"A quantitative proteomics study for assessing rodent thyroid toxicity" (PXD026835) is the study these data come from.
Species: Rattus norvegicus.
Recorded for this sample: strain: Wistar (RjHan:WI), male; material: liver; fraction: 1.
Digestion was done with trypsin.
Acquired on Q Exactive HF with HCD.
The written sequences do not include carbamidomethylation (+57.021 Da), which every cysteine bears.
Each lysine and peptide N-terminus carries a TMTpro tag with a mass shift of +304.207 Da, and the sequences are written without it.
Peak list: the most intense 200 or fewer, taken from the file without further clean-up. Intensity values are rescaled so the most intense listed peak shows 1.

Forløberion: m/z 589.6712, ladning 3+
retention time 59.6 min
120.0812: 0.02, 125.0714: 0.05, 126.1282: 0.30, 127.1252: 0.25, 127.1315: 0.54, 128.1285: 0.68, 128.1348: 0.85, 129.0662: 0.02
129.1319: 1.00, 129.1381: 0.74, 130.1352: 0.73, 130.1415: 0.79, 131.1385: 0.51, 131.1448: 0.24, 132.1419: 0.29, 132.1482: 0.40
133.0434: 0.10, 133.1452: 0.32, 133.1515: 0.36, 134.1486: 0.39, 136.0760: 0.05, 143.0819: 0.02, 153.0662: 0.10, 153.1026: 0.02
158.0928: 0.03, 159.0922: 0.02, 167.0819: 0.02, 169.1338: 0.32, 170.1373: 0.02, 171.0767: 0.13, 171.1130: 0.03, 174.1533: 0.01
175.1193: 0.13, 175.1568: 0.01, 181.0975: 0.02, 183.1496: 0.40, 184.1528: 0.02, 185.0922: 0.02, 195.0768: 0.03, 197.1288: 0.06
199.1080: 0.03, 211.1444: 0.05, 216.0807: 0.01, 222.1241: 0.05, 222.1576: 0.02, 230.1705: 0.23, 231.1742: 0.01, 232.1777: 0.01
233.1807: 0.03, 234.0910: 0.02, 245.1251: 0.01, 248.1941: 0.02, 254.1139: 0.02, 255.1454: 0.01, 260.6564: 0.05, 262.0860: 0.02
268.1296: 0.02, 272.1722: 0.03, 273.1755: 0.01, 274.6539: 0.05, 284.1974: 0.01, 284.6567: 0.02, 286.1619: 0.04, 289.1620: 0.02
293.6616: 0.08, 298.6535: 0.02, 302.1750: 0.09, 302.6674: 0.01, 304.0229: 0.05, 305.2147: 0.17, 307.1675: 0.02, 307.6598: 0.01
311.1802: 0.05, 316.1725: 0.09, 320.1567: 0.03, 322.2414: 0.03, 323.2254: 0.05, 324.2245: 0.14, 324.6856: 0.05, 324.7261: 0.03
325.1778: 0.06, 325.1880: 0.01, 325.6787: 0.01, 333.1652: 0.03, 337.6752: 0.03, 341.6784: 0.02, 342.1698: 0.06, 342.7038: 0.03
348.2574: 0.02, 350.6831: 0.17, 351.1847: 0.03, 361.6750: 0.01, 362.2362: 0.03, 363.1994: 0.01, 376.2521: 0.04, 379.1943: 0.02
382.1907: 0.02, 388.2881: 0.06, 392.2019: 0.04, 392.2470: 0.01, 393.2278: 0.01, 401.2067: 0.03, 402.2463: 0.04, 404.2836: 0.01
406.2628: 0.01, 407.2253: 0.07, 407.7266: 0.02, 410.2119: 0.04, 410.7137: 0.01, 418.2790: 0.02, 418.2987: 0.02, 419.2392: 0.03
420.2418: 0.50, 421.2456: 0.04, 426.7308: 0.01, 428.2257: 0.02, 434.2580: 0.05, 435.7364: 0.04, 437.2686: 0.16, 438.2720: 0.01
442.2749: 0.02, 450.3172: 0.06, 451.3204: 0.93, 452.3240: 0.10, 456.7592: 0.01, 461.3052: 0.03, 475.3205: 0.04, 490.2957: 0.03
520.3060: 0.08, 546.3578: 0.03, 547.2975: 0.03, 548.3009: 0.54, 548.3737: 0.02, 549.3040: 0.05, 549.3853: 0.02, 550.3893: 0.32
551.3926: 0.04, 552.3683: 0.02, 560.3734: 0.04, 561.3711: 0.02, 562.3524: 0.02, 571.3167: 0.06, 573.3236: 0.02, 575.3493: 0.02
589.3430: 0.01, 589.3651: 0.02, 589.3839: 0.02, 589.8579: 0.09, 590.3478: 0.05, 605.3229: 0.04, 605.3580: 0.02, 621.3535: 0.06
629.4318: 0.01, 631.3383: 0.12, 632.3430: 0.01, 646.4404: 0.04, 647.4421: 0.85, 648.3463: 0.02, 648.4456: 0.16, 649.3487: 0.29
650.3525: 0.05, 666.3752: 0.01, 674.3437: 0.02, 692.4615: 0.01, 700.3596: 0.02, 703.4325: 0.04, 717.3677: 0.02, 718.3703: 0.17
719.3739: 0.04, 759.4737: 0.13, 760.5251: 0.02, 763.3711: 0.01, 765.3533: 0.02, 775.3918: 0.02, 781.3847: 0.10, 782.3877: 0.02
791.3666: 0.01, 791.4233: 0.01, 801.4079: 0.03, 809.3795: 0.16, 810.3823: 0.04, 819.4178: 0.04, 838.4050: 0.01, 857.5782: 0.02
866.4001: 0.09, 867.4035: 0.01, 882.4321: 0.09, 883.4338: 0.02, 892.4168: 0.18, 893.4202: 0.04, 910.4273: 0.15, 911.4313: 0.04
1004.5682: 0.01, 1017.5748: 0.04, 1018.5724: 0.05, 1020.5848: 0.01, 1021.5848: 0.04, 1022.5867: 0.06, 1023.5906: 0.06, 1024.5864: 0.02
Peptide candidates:
  DQTCTPIPVK [99%]
Share of listed intensity explained: 75%; Protein: Dihydropyrimidinase (Dpys, Q63150); Protein's organism: Rattus norvegicus; Measured neutral mass: 1765.992 Da; Residues whose order the peaks leave open: none
Peak identities:
451.3204,y1 +K
550.3893,y2 +V
647.4421,y3 +P
324.2245,y3++
760.5251,y4 +I
857.5782,y5 +P
420.2418,b1 +D
548.3009,b2 +Q
649.3487,b3 +T
809.3795,b4 +C
910.4273,b5 +T
629.4318,y3-H2O
631.3383,b3-H2O
791.3666,b4-H2O
892.4168,b5-H2O
392.2470,a1
520.3060,a2
621.3535,a3
781.3847,a4
882.4321,a5
169.1338,int. PV-CO
171.1130,int. TP-CO
181.0975,int. TP-H2O
183.1496,int. PI-CO
197.1288,int. PV
199.1080,int. TP
211.1444,int. PI
234.0910,int. TC-CO
262.0860,int. TC
133.0434,immonium C(cam)
305.2147,intact tag
126.1282,reporter
127.1252,reporter
127.1315,reporter
128.1285,reporter
128.1348,reporter
129.1319,reporter
129.1381,reporter
130.1352,reporter
130.1415,reporter
131.1385,reporter
131.1448,reporter
132.1419,reporter
132.1482,reporter
133.1452,reporter
133.1515,reporter
134.1486,reporter
170.1373,int. PV-CO 13C
184.1528,int. PI-CO 13C
324.7261,y3++ 13C
421.2456,b1 13C
452.3240,y1 13C
549.3040,b2 13C
551.3926,y2 13C
632.3430,b3-H2O 13C
648.4456,y3 13C
650.3525,b3 13C
782.3877,a4 13C
810.3823,b4 13C
883.4338,a5 13C
893.4202,b5-H2O 13C
911.4313,b5 13C